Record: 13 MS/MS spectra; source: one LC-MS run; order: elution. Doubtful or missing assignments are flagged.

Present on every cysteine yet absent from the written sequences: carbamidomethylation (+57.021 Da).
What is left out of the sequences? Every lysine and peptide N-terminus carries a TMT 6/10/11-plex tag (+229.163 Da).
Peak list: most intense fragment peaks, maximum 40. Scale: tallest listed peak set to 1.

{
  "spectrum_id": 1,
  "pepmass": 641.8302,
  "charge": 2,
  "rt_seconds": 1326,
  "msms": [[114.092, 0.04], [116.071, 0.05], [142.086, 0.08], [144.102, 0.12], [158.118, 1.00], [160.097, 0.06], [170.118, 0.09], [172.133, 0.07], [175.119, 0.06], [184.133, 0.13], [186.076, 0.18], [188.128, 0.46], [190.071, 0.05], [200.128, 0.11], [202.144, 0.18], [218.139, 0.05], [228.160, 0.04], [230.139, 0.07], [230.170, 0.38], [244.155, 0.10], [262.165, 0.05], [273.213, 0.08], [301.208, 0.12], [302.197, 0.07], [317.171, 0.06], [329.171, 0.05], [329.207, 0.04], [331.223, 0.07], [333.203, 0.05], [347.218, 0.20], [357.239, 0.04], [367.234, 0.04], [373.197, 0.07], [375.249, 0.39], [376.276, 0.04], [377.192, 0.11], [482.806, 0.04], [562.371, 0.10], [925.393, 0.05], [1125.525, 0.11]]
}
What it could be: no peptide assigned

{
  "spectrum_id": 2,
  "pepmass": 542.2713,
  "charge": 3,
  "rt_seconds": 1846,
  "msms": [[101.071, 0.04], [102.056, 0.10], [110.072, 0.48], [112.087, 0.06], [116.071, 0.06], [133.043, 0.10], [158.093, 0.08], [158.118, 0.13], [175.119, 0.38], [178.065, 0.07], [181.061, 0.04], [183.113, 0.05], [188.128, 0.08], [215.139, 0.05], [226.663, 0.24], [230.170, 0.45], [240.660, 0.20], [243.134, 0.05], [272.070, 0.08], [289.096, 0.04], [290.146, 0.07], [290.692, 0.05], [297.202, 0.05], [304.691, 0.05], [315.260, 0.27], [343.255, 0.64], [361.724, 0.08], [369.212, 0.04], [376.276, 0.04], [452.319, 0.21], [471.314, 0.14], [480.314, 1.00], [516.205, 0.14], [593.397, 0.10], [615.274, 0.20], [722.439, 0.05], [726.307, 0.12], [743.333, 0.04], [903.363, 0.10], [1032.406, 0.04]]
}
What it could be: {"IHLECQVD[-18.0106]EDR": 0.75, "IHLECQVDE[-18.0106]DR": 0.10, "IHLECQVDED[-18.0106]R": 0.05}
The peaks do not settle the modification site.
Peak labels under the best match: 175.119 = y1, 290.146 = y2, 516.205 = y4, 615.274 = y5, 743.333 = y6, 903.363 = y7, 1032.406 = y8, 343.255 = b1, 480.314 = b2, 240.660 = b2^2, 593.397 = b3, 297.202 = b3^2, 722.439 = b4, 361.724 = b4^2, 158.093 = y1-NH3, 726.307 = y6-NH3, 315.260 = a1, 452.319 = a2, 215.139 = int(LE-CO), 243.134 = int(LE), 289.096 = int(CQ), 101.071 = immonium Q, 102.056 = immonium E, 110.072 = immonium H, 112.087 = immonium R-NH3, 133.043 = immonium C(cam), 230.170 = whole tag

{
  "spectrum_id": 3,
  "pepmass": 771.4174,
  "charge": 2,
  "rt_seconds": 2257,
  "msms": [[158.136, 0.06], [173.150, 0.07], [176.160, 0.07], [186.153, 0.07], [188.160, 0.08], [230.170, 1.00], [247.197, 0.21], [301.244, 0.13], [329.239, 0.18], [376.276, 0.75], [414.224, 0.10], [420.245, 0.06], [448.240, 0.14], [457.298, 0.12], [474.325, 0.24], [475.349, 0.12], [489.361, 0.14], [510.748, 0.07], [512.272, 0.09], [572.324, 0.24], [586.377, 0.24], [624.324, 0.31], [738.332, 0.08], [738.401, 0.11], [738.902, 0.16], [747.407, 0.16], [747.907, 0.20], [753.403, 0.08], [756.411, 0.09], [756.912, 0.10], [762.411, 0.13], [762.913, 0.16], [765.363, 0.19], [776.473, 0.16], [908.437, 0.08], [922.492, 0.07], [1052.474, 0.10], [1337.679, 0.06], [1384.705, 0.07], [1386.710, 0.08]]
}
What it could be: {"VQDQLSEVK and a calcium ion in place of two protons (+37.947 Da), position not fixed by the fragments": 0.90}
Peak labels: 376.276 = y1, 475.349 = y2, 329.239 = b1, 457.298 = b2, 738.332 = b4, 586.377 = y3-H2O, 301.244 = a1, 762.411 = precursor-H2O^2, 230.170 = whole tag, 762.913 = precursor-H2O^2 iso1

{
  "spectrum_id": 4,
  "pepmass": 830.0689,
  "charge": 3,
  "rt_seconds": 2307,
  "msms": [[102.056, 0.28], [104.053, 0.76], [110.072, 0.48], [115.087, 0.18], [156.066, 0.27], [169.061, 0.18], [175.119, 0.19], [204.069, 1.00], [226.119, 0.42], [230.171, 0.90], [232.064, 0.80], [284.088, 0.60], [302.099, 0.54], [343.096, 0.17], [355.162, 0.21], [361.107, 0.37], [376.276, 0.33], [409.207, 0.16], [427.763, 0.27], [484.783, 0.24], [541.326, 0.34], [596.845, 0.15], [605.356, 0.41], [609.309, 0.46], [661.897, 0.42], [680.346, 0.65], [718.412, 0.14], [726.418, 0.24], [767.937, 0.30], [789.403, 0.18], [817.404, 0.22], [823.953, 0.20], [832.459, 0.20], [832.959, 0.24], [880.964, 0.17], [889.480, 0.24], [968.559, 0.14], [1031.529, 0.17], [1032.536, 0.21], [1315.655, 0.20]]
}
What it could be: {"YSEAHPQ[+0.9840]EPADGQEVLQAMR via the M+2 peak": 0.45, "YSEAHPQEPADGQEVLQAMR via the M+3 peak": 0.05}
A deamidated peptide is hard to tell from a heavier isotope of the unmodified one.
Peak labels under the best match: 175.119 = y1, 1031.529 = y9, 609.309 = b3, 680.346 = b4, 817.404 = b5, 409.207 = b5^2, 102.056 = immonium E, 104.053 = immonium M, 110.072 = immonium H, 230.171 = whole tag, 1032.536 = y9 iso1

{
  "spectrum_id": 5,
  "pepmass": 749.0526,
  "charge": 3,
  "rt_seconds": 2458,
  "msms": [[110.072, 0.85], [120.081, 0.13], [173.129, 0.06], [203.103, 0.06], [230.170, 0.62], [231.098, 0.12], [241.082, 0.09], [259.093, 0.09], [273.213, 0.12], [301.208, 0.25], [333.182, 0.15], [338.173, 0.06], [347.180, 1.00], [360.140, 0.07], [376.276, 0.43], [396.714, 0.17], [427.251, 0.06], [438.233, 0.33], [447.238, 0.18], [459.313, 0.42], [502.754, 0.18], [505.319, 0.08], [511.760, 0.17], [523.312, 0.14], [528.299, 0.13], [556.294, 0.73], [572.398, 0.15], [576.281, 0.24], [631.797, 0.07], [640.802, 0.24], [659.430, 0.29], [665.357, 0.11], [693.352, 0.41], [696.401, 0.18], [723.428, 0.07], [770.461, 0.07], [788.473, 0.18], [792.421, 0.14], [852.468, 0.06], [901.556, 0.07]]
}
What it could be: {"AS[-18.0106]GEHVTEEEIESLM[+15.9949]K": 0.80, "ASGE[-18.0106]HVTEEEIESLM[+15.9949]K": 0.10}
The peaks do not settle the modification site.
Peak labels under the best match: 376.276 = y1, 523.312 = y2, 723.428 = y4, 852.468 = y5, 301.208 = b1, 427.251 = b3, 556.294 = b4, 693.352 = b5, 347.180 = b5^2, 792.421 = b6, 396.714 = b6^2, 447.238 = b7^2, 511.760 = b8^2, 576.281 = b9^2, 640.802 = b10^2, 459.313 = y2-CH4SO, 572.398 = y3-CH4SO, 659.430 = y4-CH4SO, 788.473 = y5-CH4SO, 901.556 = y6-CH4SO, 338.173 = b5-H2O^2, 438.233 = b7-H2O^2, 502.754 = b8-H2O^2, 631.797 = b10-H2O^2, 273.213 = a1, 528.299 = a4, 665.357 = a5, 203.103 = int(TE-CO), 231.098 = int(TE), 241.082 = int(EE-H2O), 259.093 = int(EE), 360.140 = int(TEE), 110.072 = immonium H, 230.170 = whole tag

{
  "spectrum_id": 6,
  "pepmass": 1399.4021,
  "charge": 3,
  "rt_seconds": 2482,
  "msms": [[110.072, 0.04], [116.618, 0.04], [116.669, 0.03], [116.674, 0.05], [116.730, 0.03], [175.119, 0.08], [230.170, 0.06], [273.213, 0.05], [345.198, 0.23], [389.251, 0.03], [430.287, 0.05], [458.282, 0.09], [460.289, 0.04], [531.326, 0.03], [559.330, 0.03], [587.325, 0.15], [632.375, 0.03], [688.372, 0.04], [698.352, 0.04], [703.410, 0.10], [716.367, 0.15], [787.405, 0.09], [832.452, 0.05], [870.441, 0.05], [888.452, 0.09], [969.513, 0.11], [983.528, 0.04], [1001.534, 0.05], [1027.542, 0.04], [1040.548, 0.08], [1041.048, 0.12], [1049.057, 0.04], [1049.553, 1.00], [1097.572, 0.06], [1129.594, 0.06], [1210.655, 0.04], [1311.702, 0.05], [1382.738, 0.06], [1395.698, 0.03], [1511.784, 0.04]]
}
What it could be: {"VETPTTPSSPSTPTFAPAVCLLAPCYLTGDSVRDK via the M+2 peak": 0.60, "QPVHLASELPSGRLFHAAAVISDAMYIFGGTVDNNIR": 0.05}
More than one sequence is compatible with the scan.
Peak labels under the best match: 1382.738 = y10, 458.282 = b2, 559.330 = b3, 1129.594 = b9, 1511.784 = b13, 430.287 = a2, 230.170 = whole tag

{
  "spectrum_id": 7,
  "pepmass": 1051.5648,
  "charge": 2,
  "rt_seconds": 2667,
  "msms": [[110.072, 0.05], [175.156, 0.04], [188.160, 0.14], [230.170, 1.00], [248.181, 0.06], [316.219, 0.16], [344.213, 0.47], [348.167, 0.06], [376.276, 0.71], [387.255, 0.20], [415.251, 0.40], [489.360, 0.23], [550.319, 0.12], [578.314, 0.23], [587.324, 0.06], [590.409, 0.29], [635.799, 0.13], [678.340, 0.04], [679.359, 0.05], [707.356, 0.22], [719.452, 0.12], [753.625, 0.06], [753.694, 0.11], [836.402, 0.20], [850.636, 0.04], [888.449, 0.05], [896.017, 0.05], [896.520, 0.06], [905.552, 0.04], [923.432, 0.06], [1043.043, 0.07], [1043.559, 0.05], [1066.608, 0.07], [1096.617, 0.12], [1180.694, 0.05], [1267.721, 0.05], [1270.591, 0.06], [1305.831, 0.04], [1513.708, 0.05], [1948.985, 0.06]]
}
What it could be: {"NAYEESLD[-18.0106]HLETLK": 0.85}
Bond coverage: 12 of 13
Peak labels: 376.276 = y1, 489.360 = y2, 590.409 = y3, 719.452 = y4, 1066.608 = y7, 344.213 = b1, 415.251 = b2, 578.314 = b3, 707.356 = b4, 836.402 = b5, 923.432 = b6, 1270.591 = b9, 635.799 = b9^2, 316.219 = a1, 387.255 = a2, 550.319 = a3, 679.359 = a4, 1043.043 = precursor-NH3^2, 348.167 = int(LD[-18.0106]H), 110.072 = immonium H, 230.170 = whole tag

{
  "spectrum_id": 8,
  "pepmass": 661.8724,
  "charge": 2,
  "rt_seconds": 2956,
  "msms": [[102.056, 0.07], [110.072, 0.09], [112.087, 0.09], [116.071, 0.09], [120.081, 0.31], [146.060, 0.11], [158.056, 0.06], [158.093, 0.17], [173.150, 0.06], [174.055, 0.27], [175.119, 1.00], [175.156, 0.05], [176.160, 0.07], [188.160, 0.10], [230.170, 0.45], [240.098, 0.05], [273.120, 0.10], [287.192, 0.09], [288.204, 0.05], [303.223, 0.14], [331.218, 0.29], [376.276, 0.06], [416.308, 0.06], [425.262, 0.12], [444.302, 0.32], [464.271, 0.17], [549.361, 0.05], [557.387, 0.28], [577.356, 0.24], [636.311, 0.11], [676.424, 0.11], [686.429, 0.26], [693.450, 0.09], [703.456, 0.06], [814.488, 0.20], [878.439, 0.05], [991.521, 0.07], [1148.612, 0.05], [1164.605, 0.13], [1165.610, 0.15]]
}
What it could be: {"TLLEQFADR via the M+1 peak": 0.99}
Bond coverage: 6 of 8
Peak labels: 175.119 = y1, 636.311 = y5, 878.439 = y7, 991.521 = y8, 331.218 = b1, 444.302 = b2, 557.387 = b3, 686.429 = b4, 814.488 = b5, 158.093 = y1-NH3, 273.120 = y2-NH3, 303.223 = a1, 416.308 = a2, 102.056 = immonium E, 112.087 = immonium R-NH3, 120.081 = immonium F, 230.170 = whole tag

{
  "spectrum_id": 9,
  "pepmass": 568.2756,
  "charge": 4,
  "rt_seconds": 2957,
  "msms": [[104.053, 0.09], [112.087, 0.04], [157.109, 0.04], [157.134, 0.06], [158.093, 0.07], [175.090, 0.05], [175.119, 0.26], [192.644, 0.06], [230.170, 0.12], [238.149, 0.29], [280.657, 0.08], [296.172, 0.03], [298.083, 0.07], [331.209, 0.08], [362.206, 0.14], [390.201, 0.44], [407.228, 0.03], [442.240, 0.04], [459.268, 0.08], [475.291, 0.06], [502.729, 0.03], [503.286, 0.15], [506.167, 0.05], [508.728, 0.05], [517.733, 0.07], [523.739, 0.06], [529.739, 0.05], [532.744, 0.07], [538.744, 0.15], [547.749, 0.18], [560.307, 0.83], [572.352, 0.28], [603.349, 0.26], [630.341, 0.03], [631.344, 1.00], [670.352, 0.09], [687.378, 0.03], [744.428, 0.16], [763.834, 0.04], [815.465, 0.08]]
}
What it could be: {"CIGAIAMTEPGAGSDLQGVR with a calcium ion in place of two protons (+37.947 Da) (unlocalised)": 0.90}
Peak labels: 175.119 = y1, 331.209 = y3, 459.268 = y4, 572.352 = y5, 547.749 = y11^2, 763.834 = y15^2, 390.201 = b1, 503.286 = b2, 560.307 = b3, 631.344 = b4, 744.428 = b5, 815.465 = b6, 157.109 = y1-H2O, 158.093 = y1-NH3, 442.240 = y4-NH3, 538.744 = y11-H2O^2, 362.206 = a1, 475.291 = a2, 603.349 = a4, 104.053 = immonium M, 112.087 = immonium R-NH3, 230.170 = whole tag

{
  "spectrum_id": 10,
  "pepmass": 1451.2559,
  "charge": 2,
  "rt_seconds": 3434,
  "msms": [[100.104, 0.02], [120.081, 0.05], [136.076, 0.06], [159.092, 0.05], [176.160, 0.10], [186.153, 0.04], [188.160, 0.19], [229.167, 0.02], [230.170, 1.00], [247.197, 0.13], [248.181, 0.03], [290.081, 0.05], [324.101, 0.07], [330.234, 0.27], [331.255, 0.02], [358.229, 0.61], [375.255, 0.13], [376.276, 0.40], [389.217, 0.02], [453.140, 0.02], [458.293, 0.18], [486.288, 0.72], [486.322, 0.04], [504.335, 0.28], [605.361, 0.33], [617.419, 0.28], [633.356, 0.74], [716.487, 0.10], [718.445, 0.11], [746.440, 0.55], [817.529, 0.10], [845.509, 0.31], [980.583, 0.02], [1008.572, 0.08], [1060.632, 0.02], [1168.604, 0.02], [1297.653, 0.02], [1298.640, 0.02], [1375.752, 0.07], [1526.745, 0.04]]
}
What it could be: {"QQFLVYCEIDGSGNGWTVLQK via the M+1 peak": 0.99}
Bond coverage: 15 of 20
Peak labels: 376.276 = y1, 504.335 = y2, 617.419 = y3, 716.487 = y4, 817.529 = y5, 1060.632 = y7, 1375.752 = y11, 358.229 = b1, 486.288 = b2, 633.356 = b3, 746.440 = b4, 845.509 = b5, 1008.572 = b6, 1168.604 = b7, 1297.653 = b8, 486.322 = y2-H2O, 330.234 = a1, 458.293 = a2, 605.361 = a3, 718.445 = a4, 980.583 = a6, 290.081 = int(CE), 324.101 = int(YC), 389.217 = int(QFL), 120.081 = immonium F, 136.076 = immonium Y, 159.092 = immonium W, 230.170 = whole tag

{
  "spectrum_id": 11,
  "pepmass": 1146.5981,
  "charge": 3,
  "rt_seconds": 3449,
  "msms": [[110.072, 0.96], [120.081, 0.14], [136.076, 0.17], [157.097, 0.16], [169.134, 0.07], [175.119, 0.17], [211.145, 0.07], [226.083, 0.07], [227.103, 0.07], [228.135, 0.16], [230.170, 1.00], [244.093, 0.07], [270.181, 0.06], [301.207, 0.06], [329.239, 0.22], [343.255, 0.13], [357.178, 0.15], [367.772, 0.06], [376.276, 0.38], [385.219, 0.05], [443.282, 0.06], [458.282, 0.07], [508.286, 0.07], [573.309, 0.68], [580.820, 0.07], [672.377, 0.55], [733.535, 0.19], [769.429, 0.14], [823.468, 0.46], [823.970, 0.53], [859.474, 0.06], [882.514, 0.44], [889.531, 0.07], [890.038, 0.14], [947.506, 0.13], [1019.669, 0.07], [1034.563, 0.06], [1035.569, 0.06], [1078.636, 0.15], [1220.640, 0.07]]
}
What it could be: {"VEDVPIPVHYPPESQ[+0.9840]QGLWGGEGLILGYR via the M+2 peak": 0.40, "VEDVPIPVHYPPESQQ[+0.9840]GLWGGEGLILGYR via the M+2 peak": 0.30, "VEDVPIPVHYPPESQQGLWGGEGLILGYR via the M+3 peak": 0.20}
A deamidated peptide is hard to tell from a heavier isotope of the unmodified one.
Peak labels under the best match: 175.119 = y1, 508.286 = y4, 1034.563 = y10, 1220.640 = y11, 329.239 = b1, 458.282 = b2, 573.309 = b3, 672.377 = b4, 769.429 = b5, 882.514 = b6, 1078.636 = b8, 211.145 = int(PI), 226.083 = int(GGE-H2O), 227.103 = int(PE), 244.093 = int(GGE), 357.178 = int(GEGL), 110.072 = immonium H, 136.076 = immonium Y, 230.170 = whole tag, 1035.569 = y10 iso1

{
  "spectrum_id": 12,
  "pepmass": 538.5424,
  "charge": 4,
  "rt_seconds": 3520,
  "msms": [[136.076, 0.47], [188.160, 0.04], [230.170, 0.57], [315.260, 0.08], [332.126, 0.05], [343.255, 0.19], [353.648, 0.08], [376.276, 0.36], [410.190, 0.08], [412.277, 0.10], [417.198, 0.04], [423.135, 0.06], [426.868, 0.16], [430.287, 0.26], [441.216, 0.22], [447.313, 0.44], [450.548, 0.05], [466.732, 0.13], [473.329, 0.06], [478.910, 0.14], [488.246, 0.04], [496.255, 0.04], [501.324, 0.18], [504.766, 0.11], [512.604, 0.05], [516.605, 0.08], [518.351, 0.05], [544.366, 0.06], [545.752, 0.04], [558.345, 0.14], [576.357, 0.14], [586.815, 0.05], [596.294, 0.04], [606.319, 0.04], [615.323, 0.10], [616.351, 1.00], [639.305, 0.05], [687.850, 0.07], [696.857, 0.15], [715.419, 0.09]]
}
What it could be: {"LSADVYTFNALIEAK and a calcium ion in place of two protons (+37.947 Da), position not fixed by the fragments": 0.90}
Peak labels: 376.276 = y1, 447.313 = y2, 586.815 = y8^2, 343.255 = b1, 430.287 = b2, 501.324 = b3, 616.351 = b4, 715.419 = b5, 596.294 = y3-H2O, 504.766 = y7-NH3^2, 412.277 = b2-H2O, 315.260 = a1, 473.329 = a3, 136.076 = immonium Y, 230.170 = whole tag

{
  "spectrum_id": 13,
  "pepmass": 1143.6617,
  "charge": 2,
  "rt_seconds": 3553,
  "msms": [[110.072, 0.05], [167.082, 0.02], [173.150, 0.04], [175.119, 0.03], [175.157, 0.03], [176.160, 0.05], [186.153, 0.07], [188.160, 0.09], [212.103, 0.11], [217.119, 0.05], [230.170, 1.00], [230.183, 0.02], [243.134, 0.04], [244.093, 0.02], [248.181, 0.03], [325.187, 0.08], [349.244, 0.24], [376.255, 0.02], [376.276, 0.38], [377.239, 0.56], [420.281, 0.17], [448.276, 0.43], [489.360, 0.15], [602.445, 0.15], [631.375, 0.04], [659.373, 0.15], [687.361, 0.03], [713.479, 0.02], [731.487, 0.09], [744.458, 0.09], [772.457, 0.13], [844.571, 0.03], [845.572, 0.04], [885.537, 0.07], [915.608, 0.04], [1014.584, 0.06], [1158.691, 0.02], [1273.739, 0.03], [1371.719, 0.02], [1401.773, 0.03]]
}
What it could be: {"FAPNILENNEALELLK": 0.99}
Bond coverage: 13 of 15
Peak labels: 376.276 = y1, 489.360 = y2, 602.445 = y3, 731.487 = y4, 844.571 = y5, 915.608 = y6, 1158.691 = y8, 1401.773 = y10, 377.239 = b1, 448.276 = b2, 659.373 = b4, 772.457 = b5, 885.537 = b6, 1014.584 = b7, 1371.719 = b10, 713.479 = y4-H2O, 349.244 = a1, 420.281 = a2, 631.375 = a4, 744.458 = a5, 212.103 = int(PN), 243.134 = int(LE), 244.093 = int(EN), 325.187 = int(PNI), 230.170 = whole tag

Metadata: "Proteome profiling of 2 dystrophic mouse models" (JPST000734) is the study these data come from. The sample analysed here came from Mus musculus. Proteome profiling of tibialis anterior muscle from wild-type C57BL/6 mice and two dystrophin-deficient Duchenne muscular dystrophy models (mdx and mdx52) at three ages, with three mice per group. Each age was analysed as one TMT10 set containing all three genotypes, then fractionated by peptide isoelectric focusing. Sample details: strain: C57BL/6 background; material: tibialis anterior muscle; health: mixed: healthy and Duchenne muscular dystrophy models; multiplexed genotypes: wild type, mdx, mdx52 (3 mice each); fraction: IEF fraction 39. The peptides come from proteins digested with trypsin. Peptides were fragmented with HCD and the spectra were recorded on Q Exactive.